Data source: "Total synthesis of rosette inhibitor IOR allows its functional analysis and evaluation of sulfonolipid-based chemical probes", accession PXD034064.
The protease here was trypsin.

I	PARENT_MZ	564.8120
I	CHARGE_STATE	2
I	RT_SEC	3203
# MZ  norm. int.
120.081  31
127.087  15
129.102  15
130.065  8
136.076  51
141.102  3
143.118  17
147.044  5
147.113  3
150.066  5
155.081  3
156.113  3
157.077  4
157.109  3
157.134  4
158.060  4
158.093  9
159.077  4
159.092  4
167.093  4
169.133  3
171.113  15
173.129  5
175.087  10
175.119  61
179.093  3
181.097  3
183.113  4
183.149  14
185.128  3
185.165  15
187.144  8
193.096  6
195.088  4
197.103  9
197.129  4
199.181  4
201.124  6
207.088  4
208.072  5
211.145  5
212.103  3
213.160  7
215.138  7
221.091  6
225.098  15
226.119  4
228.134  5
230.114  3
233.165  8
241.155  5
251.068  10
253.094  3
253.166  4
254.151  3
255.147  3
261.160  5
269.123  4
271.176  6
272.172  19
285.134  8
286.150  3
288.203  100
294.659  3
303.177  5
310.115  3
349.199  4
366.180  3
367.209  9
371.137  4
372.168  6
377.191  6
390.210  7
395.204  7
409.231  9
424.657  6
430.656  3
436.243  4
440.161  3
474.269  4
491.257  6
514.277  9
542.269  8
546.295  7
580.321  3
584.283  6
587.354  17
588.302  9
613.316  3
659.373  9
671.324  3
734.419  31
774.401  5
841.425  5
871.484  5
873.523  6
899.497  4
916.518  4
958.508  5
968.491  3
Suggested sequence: GLSHFIADIR - 99%
Modified residues: none; Molecular formula: C51H81N15O14; Organism: Salpingoeca rosetta; Neutral mass: 1127.609 Da; Residues the ladder does not order: G1-L2, A7-D8
Labelled peaks: y2 = 288.203, y1 = 175.119, imm F = 120.081, y6 = 734.419, a2 = 143.118, y5 = 587.354, b2 = 171.113, y1-NH3 = 158.093, a4 = 367.209, a5 = 514.277, b5 = 542.269, b4 = 395.204, y2-NH3 = 271.176, int(SHF) = 372.168, b4-H2O = 377.191, y7 = 871.484, b8 = 841.425, y8 = 958.508, y4 = 474.269, y7^2+ = 436.243, y1-H2O = 157.109